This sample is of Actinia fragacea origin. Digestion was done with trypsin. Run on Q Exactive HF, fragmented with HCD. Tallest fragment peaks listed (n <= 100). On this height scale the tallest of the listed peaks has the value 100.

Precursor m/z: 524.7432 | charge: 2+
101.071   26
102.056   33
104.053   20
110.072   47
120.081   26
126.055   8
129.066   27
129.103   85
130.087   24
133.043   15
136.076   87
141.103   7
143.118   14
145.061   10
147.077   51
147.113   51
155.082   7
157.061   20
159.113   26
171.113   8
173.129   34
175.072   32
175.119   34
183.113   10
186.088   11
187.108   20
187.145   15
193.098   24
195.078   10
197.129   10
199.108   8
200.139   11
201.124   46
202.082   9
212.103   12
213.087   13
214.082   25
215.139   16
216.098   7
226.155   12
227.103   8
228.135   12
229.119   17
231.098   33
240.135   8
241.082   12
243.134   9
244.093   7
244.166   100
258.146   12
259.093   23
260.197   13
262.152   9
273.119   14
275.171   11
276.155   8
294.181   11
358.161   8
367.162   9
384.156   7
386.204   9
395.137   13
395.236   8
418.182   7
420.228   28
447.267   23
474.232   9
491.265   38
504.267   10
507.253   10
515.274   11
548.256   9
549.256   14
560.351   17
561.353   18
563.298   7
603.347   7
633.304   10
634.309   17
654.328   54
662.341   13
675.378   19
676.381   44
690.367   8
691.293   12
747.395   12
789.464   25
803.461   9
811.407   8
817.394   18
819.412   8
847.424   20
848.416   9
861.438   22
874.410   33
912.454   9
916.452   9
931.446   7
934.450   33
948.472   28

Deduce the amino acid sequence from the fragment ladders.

With a charge of 2+, the precursor at m/z 524.7432 amounts to 1047.472 Da as a neutral molecule.

The y series goes from the C-terminus, and its starting value is water plus a proton (19.018):
y1 147.113: +128.095 = K
y2 260.197: +113.084 = L/I
y3 420.228: +160.031 = C(+57.02)
y4 491.265: +71.037 = A
y5 654.328: +163.063 = Y
y6 817.394: +163.066 = Y
y7 874.410: +57.016 = G
Step from the last y ion to MH+: 174.07 = tentatively S + S

These singly charged ions give only part of the sequence: <gap 174.07>GYYAC(+57.02)LK. L is written for L/I.

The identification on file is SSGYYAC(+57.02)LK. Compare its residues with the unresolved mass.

174.07 = SS (calculated 174.064)
Peptide mass: 1047.470 Da (calculated).

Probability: 99%
Ions assigned: {"129.103": "y1-H2O", "130.087": "y1-NH3", "133.043": "imm. C(cam)", "136.076": "imm. Y", "147.077": "a2", "147.113": "y1", "157.061": "b2-H2O", "175.072": "b2", "214.082": "b3-H2O", "260.197": "y2", "384.156": "internal GYY", "395.137": "internal YAC(+57.02)", "420.228": "y3", "491.265": "y4", "654.328": "y5", "817.394": "y6", "874.410": "y7"}